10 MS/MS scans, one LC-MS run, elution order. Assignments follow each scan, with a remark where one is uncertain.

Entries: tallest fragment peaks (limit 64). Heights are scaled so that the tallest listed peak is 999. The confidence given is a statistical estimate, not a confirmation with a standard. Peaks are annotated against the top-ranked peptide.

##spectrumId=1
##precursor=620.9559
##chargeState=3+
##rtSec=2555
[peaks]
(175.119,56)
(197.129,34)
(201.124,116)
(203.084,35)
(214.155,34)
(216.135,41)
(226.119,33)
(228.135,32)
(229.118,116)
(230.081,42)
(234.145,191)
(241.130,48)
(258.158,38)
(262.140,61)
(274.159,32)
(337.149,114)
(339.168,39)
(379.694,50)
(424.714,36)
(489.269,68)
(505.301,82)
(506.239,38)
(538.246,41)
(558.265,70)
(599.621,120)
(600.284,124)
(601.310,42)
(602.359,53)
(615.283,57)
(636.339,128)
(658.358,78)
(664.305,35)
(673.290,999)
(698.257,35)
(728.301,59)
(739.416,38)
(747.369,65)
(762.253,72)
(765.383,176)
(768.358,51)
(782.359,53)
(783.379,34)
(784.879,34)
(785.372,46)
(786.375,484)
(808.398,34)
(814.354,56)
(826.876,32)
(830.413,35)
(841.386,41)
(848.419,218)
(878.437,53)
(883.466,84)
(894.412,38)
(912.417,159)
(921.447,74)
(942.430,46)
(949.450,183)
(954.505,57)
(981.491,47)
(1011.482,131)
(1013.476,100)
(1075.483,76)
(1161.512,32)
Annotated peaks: 234.15 -> y(2) | 505.30 -> y(4) | 636.34 -> y(5) | 765.38 -> y(6) | 912.42 -> y(7) | 1075.48 -> y(8) | 538.25 -> y(8)++ | 258.16 -> b(2) | 558.27 -> b(5) | 673.29 -> b(6) | 337.15 -> b(6)++ | 786.38 -> b(7) | 814.35 -> b(13)++ | 216.14 -> y(2)-H2O | 747.37 -> y(6)-H2O | 848.42 -> y(7)-CH4SO | 894.41 -> y(7)-H2O | 1011.48 -> y(8)-CH4SO | 241.13 -> b(2)-NH3 | 768.36 -> b(7)-H2O | 1161.51 -> b(10)-CH4SO | 599.62 -> precursor-CH4SO+++ | 615.28 -> precursor-NH3+++ | 201.12 -> DL-CO internal | 229.12 -> DL internal
Interpretation: TREGNDLYM(ox)EMKE(me)SK
How sure: 50%
Alternatives: TREGNDLYM(ox)EMK(me)ESK [40%]
Localization is not certain.

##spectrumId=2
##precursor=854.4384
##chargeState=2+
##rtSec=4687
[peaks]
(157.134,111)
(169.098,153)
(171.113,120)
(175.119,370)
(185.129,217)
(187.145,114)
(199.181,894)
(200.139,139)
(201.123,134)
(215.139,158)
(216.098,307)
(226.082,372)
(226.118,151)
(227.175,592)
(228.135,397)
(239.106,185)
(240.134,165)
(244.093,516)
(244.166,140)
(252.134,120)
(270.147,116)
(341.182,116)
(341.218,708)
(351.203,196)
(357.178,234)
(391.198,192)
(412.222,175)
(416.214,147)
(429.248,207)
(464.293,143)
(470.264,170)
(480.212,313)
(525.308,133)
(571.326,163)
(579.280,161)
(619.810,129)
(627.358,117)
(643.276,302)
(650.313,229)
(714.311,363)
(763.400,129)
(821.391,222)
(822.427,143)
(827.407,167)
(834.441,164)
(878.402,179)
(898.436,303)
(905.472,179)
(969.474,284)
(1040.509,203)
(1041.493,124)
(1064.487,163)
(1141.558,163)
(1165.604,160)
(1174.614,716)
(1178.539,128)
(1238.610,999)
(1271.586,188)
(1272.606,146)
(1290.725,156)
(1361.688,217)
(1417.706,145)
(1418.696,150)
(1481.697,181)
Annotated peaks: none made
Interpretation: no confident match

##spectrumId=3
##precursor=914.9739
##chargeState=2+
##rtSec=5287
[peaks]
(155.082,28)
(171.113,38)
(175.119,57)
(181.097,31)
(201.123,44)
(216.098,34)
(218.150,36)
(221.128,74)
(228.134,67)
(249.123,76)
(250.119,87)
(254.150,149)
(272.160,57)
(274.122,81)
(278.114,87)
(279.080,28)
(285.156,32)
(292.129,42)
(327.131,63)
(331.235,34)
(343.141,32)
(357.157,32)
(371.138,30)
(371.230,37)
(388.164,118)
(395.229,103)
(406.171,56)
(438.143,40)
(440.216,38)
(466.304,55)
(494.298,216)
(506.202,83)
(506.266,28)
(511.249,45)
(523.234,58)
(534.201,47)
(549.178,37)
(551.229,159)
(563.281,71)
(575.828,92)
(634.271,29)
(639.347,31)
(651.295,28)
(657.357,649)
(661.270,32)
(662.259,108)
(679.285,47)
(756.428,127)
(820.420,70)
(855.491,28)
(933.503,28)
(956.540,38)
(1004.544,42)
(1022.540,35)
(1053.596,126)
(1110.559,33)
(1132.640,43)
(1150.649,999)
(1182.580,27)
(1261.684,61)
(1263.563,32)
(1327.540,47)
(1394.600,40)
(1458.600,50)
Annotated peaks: 218.15 -> y(2) | 331.24 -> y(3) | 657.36 -> y(7) | 756.43 -> y(8) | 855.49 -> y(9) | 956.54 -> y(10) | 1053.60 -> y(11) | 1150.65 -> y(12) | 575.83 -> y(12)++ | 274.12 -> b(3) | 388.16 -> b(4) | 551.23 -> b(5) | 679.29 -> b(6) | 201.12 -> y(2)-NH3 | 639.35 -> y(7)-H2O | 1132.64 -> y(12)-H2O | 1261.68 -> y(13)-NH3 | 371.14 -> b(4)-NH3 | 534.20 -> b(5)-NH3 | 662.26 -> b(6)-NH3 | 523.23 -> a(5) | 651.30 -> a(6) | 155.08 -> PG internal | 171.11 -> GI internal | 228.13 -> IN internal | 250.12 -> NY-CO internal | 254.15 -> VPG internal | 278.11 -> NY internal | 285.16 -> GIN internal | 292.13 -> YQ internal | 327.13 -> PGGD internal | 395.23 -> PPTV internal | 406.17 -> NYQ internal | 440.22 -> PGGDL internal | 494.30 -> PPTVV internal | 511.25 -> PGGDLA internal
Interpretation: CGINYQPPTVVPGGDLAK
How sure: 99%
PTMs: none
Mass error: +7.8 ppm
Share of listed intensity explained: 77%

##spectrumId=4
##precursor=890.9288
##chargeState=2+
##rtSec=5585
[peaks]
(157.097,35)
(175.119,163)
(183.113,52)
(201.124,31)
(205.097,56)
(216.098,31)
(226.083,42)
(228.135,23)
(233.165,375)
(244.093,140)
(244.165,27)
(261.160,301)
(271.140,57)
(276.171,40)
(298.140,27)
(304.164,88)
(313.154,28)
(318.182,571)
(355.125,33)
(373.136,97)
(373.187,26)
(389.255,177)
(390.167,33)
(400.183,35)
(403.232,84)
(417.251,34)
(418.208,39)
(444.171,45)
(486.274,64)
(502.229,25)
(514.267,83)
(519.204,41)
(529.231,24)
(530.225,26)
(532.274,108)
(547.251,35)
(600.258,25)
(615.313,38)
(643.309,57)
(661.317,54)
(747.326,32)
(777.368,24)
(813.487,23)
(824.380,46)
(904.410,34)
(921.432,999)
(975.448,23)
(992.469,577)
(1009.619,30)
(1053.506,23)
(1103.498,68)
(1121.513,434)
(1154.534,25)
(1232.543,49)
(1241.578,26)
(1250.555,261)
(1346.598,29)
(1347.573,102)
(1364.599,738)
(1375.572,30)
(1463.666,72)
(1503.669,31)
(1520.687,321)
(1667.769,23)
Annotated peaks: none made
Interpretation: no confident match

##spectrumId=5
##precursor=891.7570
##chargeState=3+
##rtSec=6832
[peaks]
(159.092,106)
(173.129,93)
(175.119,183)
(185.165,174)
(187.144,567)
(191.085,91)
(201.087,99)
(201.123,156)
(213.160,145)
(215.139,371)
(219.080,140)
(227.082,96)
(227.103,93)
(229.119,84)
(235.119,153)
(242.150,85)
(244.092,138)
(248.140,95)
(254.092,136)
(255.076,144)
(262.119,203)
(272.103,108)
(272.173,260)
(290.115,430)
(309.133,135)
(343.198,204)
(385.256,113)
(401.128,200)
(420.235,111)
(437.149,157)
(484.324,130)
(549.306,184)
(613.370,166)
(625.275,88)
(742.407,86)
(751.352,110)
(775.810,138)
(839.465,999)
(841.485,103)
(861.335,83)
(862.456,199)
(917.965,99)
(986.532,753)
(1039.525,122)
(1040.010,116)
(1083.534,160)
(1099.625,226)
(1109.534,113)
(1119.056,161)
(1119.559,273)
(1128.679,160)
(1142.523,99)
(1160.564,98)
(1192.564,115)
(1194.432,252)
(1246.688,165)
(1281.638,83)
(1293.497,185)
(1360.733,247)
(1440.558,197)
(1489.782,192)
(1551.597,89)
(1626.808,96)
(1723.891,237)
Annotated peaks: 175.12 -> y(1) | 272.17 -> y(2) | 385.26 -> y(3) | 484.32 -> y(4) | 613.37 -> y(5) | 742.41 -> y(6) | 839.47 -> y(7) | 420.24 -> y(7)++ | 986.53 -> y(8) | 1099.63 -> y(9) | 1246.69 -> y(10) | 1360.73 -> y(11) | 1489.78 -> y(12) | 1626.81 -> y(13) | 1723.89 -> y(14) | 862.46 -> y(14)++ | 1083.53 -> y(18)++ | 1119.06 -> y(19)++ | 1192.56 -> y(20)++ | 290.12 -> b(2) | 437.15 -> b(3) | 917.97 -> y(15)-NH3++ | 272.10 -> b(2)-H2O | 262.12 -> a(2) | 185.17 -> VL-CO internal | 191.09 -> M(ox)A-CO internal | 201.12 -> EV-CO internal | 213.16 -> VL internal | 219.08 -> M(ox)A internal | 227.10 -> PE internal | 229.12 -> EV internal | 235.12 -> PH internal | 244.09 -> QD internal | 625.28 -> PHENF internal | 159.09 -> imm(W) | 1119.56 -> y(19)++ isotope
Interpretation: SW(ox)M(ox)AAQDQPHENFIFPEEVLPR
How sure: 75%

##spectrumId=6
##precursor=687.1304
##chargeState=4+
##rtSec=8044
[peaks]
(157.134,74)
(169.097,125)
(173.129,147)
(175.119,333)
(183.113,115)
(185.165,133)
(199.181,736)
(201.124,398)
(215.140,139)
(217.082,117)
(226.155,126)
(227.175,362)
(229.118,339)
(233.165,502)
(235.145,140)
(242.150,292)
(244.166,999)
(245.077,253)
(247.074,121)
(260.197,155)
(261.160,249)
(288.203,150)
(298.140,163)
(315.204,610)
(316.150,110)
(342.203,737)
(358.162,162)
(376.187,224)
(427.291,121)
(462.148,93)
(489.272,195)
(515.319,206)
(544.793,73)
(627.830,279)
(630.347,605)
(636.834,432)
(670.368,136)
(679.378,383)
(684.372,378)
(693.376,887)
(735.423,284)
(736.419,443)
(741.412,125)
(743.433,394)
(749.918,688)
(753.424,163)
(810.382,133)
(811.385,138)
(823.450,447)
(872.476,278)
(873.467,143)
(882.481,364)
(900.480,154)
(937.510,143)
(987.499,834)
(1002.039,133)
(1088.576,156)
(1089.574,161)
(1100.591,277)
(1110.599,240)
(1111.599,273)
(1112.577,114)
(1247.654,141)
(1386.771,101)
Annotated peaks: 244.17 -> y(2) | 315.20 -> y(3) | 515.32 -> y(5) | 630.35 -> y(6) | 743.43 -> y(7) | 872.48 -> y(8) | 987.50 -> y(9) | 1100.59 -> y(10) | 1247.65 -> y(11) | 1088.58 -> b(10) | 544.79 -> b(10)++ | 636.83 -> b(12)++ | 693.38 -> b(13)++ | 749.92 -> b(14)++ | 823.45 -> b(15)++ | 937.51 -> b(17)++ | 1002.04 -> b(18)++ | 226.16 -> y(2)-H2O | 183.11 -> b(2)-NH3 | 627.83 -> b(12)-H2O++ | 684.37 -> b(13)-H2O++ | 741.41 -> b(14)-NH3++ | 169.10 -> AP internal | 173.13 -> SI-CO internal | 199.18 -> II-CO internal | 201.12 -> SI internal | 217.08 -> DE-CO internal | 227.18 -> II internal | 229.12 -> ID internal | 233.17 -> IF-CO internal | 245.08 -> DE internal | 261.16 -> IF internal | 298.14 -> IDS-H2O internal | 316.15 -> IDS internal | 358.16 -> E(me)AE(me) internal | 376.19 -> FID internal | 489.27 -> IFID internal | 1089.57 -> b(10) isotope
Interpretation: KAFAE(me)AE(me)KNAPSIIFIDEIDSIAPK
How sure: 25%
Alternatives: KAFAEAE(me)K(me)NAPSIIFIDEIDSIAPK [20%]; KAFAE(me)AEK(me)NAPSIIFIDEIDSIAPK [20%]; K(me)AFAE(me)AEKNAPSIIFIDEIDSIAPK [10%]
Localization is not certain.

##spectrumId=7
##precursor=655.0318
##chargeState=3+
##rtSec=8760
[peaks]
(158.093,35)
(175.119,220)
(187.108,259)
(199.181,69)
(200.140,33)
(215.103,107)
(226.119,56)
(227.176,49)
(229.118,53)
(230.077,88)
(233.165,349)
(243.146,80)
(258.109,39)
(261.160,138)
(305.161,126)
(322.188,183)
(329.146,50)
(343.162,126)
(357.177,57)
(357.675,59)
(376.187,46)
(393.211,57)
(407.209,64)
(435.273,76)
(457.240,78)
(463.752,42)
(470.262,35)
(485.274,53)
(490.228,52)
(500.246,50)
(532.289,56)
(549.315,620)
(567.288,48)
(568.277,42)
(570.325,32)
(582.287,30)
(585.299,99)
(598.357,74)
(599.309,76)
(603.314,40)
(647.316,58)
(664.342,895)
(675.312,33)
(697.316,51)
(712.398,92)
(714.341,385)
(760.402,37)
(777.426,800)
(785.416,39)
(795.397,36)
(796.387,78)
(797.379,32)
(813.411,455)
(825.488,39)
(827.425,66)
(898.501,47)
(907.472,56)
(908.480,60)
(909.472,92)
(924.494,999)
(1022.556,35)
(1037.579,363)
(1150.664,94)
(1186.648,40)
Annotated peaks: none made
Interpretation: no confident match

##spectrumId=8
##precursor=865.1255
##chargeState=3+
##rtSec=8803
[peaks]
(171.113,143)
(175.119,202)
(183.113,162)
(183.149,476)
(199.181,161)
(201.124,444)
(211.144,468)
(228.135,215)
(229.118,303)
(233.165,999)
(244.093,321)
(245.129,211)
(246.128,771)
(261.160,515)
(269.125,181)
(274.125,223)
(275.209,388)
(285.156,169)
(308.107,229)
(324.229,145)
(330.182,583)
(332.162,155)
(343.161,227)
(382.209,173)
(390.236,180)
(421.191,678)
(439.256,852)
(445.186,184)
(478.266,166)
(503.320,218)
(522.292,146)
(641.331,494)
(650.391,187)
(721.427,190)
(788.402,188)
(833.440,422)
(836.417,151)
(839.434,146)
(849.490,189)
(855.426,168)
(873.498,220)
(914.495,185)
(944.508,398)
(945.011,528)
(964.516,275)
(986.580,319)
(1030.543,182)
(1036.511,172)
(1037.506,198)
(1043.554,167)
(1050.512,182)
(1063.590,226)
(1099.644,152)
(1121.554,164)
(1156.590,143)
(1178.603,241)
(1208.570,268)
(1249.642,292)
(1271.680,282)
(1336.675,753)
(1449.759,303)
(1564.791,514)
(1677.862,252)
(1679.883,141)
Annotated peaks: none made
Interpretation: unidentified

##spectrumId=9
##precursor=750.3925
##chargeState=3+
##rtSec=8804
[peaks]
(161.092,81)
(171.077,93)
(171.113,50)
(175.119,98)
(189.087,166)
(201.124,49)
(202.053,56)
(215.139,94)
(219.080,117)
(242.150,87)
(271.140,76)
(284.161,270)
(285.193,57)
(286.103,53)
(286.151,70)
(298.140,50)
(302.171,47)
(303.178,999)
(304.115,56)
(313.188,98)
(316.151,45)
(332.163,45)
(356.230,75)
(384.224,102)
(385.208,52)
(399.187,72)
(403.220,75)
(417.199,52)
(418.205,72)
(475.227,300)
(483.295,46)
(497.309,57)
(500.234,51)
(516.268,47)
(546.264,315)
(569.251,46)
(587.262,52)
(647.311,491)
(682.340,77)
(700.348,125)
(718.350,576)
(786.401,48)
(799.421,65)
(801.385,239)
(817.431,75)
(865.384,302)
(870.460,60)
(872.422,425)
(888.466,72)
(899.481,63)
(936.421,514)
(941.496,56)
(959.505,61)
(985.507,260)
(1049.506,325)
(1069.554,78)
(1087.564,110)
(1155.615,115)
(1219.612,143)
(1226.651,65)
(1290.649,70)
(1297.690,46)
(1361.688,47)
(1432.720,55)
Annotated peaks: none made
Interpretation: unassigned

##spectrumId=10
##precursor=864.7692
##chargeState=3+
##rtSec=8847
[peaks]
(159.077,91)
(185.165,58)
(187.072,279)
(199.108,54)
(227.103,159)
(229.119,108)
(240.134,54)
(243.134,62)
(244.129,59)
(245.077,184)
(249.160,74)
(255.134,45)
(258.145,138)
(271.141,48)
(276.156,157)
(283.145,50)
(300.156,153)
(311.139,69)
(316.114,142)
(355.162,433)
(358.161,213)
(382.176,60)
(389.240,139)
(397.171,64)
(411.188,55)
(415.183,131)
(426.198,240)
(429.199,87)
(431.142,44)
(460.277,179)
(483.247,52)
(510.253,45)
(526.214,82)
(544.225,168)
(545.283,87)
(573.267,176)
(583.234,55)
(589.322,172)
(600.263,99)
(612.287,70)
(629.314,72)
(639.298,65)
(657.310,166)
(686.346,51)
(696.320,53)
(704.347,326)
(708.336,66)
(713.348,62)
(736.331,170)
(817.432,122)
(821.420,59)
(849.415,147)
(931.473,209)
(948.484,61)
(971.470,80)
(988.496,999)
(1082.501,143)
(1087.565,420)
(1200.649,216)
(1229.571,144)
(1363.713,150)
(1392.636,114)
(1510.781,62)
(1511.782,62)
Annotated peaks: none made
Interpretation: no confident match

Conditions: For digestion, trypsin was used. MS instrument: Q Exactive.